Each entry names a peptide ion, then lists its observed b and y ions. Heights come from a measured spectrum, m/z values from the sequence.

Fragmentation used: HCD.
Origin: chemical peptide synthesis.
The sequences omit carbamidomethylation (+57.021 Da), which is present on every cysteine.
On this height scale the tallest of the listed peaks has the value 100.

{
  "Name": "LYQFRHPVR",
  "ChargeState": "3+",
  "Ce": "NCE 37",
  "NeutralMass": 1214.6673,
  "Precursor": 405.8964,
  "peak_list": [[175.119, 100, "y_1"], [186.124, 8, "y_3++"], [254.653, 8, "y_4++"], [274.187, 15, "y_2"], [332.704, 3, "y_5++"], [371.240, 63, "y_3"], [406.238, 12, "y_6++"], [470.267, 37, "y_7++"], [508.299, 33, "y_4"], [551.799, 63, "y_8++"], [708.383, 3, "b_5"]]
}

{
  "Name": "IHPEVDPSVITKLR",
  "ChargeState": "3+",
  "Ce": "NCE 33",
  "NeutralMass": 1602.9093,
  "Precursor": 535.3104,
  "peak_list": [[175.119, 9, "y_1"], [251.150, 100, "b_2"], [259.176, 3, "y_4++"], [288.203, 5, "y_2"], [315.719, 8, "y_5++"], [346.174, 1, "b_6++"], [365.253, 3, "y_6++"], [394.701, 1, "b_7++"], [416.298, 9, "y_3"], [457.295, 31, "y_8++"], [477.246, 2, "b_4"], [514.809, 4, "y_9++"], [517.346, 39, "y_4"], [564.343, 7, "y_10++"], [576.314, 3, "b_5"], [628.864, 4, "y_11++"], [630.430, 41, "y_5"], [677.390, 66, "y_12++"], [691.341, 14, "b_6"], [729.498, 13, "y_6"], [816.530, 10, "y_7"], [875.426, 6, "b_8"], [913.583, 72, "y_8"], [974.494, 5, "b_9"], [1028.610, 20, "y_9"], [1127.678, 17, "y_10"], [1256.721, 5, "y_11"]]
}

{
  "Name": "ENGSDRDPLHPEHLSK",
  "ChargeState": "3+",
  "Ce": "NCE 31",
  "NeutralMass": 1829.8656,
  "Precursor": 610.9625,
  "peak_list": [[147.113, 34, "y_1"], [234.145, 21, "y_2"], [347.229, 7, "y_3"], [355.695, 11, "y_6++"], [424.225, 24, "y_7++"], [436.181, 8, "b_8++"], [529.293, 51, "y_9++"], [561.252, 31, "b_10++"], [710.383, 100, "y_6"], [742.829, 36, "b_13++"], [765.887, 8, "y_13++"], [774.301, 70, "b_7"], [794.397, 24, "y_14++"], [799.371, 29, "b_14++"], [842.887, 23, "b_15++"], [847.442, 13, "y_7"], [851.419, 8, "y_15++"], [984.438, 52, "b_9"], [1121.497, 13, "b_10"]]
}

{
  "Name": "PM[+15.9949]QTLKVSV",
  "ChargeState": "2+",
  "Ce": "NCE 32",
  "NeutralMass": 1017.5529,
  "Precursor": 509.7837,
  "peak_list": [[118.086, 48, "y_1"], [205.118, 100, "y_2"], [245.095, 73, "b_2"], [373.154, 36, "b_3"], [407.728, 49, "b_7++"], [432.282, 25, "y_4"], [451.244, 18, "b_8++"], [461.257, 13, "y_8++"], [474.202, 28, "b_4"], [587.286, 57, "b_5"], [646.413, 14, "y_6"], [715.381, 43, "b_6"], [774.472, 32, "y_7"], [814.449, 20, "b_7"], [921.507, 18, "y_8"]]
}

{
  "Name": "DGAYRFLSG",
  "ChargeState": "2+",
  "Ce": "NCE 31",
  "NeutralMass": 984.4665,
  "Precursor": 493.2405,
  "peak_list": [[163.071, 97, "y_2"], [173.056, 71, "b_2"], [244.093, 36, "b_3"], [276.155, 3, "y_3"], [282.132, 2, "b_5++"], [355.666, 4, "b_6++"], [371.698, 1, "y_6++"], [412.208, 3, "b_7++"], [423.224, 2, "y_4"], [563.257, 25, "b_5"], [579.325, 30, "y_5"], [710.326, 42, "b_6"], [742.388, 100, "y_6"], [813.425, 33, "y_7"], [823.410, 64, "b_7"], [870.447, 6, "y_8"], [910.442, 2, "b_8"]]
}

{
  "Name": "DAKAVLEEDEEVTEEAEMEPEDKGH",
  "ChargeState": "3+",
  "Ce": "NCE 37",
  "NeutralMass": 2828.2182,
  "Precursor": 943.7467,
  "peak_list": [[156.077, 43, "y_1"], [187.071, 7, "b_2"], [213.098, 24, "y_2"], [315.166, 12, "b_3"], [341.193, 32, "y_3"], [341.661, 10, "y_6++"], [386.203, 41, "b_4"], [456.220, 25, "y_4"], [485.272, 31, "b_5"], [550.759, 3, "b_10++"], [585.263, 8, "y_5"], [598.356, 18, "b_6"], [615.280, 3, "b_11++"], [682.315, 100, "y_6"], [715.338, 6, "b_13++"], [727.398, 12, "b_7"], [811.358, 11, "y_7"], [844.381, 4, "b_15++"], [856.441, 7, "b_8"], [942.399, 16, "y_8"], [971.468, 13, "b_9"], [1071.441, 6, "y_9"], [1100.511, 12, "b_10"], [1142.478, 11, "y_10"], [1229.553, 13, "b_11"], [1271.521, 4, "y_11"]]
}

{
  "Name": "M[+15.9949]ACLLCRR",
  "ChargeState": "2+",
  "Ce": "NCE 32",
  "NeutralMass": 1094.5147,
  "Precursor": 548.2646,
  "peak_list": [[175.119, 100, "y_1"], [219.080, 29, "b_2"], [359.213, 14, "y_5++"], [379.110, 43, "b_3"], [439.228, 29, "y_6++"], [474.747, 57, "y_7++"], [491.251, 14, "y_3"]]
}

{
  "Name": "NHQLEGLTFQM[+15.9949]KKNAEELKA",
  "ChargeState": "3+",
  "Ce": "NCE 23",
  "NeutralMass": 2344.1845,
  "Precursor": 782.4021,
  "peak_list": [[252.109, 100, "b_2"], [777.403, 100, "y_13++"], [983.519, 67, "y_17++"], [1047.549, 67, "y_18++"]]
}

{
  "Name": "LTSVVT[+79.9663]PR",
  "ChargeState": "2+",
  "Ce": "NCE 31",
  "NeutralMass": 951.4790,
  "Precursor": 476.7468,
  "peak_list": [[175.119, 52, "y_1"], [215.139, 37, "b_2"], [272.172, 100, "y_2"], [276.631, 4, "y_4++"], [453.186, 5, "y_3"], [552.254, 27, "y_4"], [651.323, 15, "y_5"], [738.355, 40, "y_6"], [839.402, 21, "y_7"]]
}

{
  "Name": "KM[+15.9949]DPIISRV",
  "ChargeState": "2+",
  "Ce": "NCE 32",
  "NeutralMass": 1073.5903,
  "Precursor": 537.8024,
  "peak_list": [[118.086, 2, "y_1"], [276.138, 6, "b_2"], [342.724, 5, "y_6++"], [361.219, 5, "y_3"], [391.165, 20, "b_3"], [473.755, 3, "y_8++"], [474.303, 5, "y_4"], [479.263, 2, "b_8++"], [601.301, 2, "b_5"], [684.440, 100, "y_6"], [714.385, 2, "b_6"], [799.467, 40, "y_7"], [946.503, 27, "y_8"]]
}

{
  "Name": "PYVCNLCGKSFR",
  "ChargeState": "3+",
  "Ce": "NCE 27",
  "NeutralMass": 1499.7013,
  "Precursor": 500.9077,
  "peak_list": [[175.119, 4, "y_1"], [261.123, 25, "b_2"], [297.672, 3, "y_5++"], [322.187, 1, "y_2"], [360.192, 5, "b_3"], [377.687, 7, "y_6++"], [409.219, 11, "y_3"], [491.250, 7, "y_8++"], [520.222, 1, "b_4"], [537.314, 1, "y_4"], [571.266, 56, "y_9++"], [594.336, 18, "y_5"], [620.800, 100, "y_10++"], [634.265, 9, "b_5"], [702.332, 76, "y_11++"], [747.349, 3, "b_6"], [754.366, 21, "y_6"], [867.451, 5, "y_7"], [981.493, 7, "y_8"], [1141.524, 5, "y_9"]]
}

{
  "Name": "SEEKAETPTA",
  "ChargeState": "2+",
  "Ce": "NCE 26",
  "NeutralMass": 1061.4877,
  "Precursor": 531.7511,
  "peak_list": [[191.103, 9, "y_2"], [217.082, 38, "b_2"], [288.155, 77, "y_3"], [346.124, 7, "b_3"], [388.177, 5, "b_7++"], [389.203, 19, "y_4"], [436.703, 19, "b_8++"], [474.219, 4, "b_4"], [487.227, 25, "b_9++"], [545.257, 7, "b_5"], [674.299, 28, "b_6"], [717.378, 8, "y_7"], [775.347, 100, "b_7"], [846.420, 27, "y_8"], [872.400, 3, "b_8"], [973.447, 5, "b_9"]]
}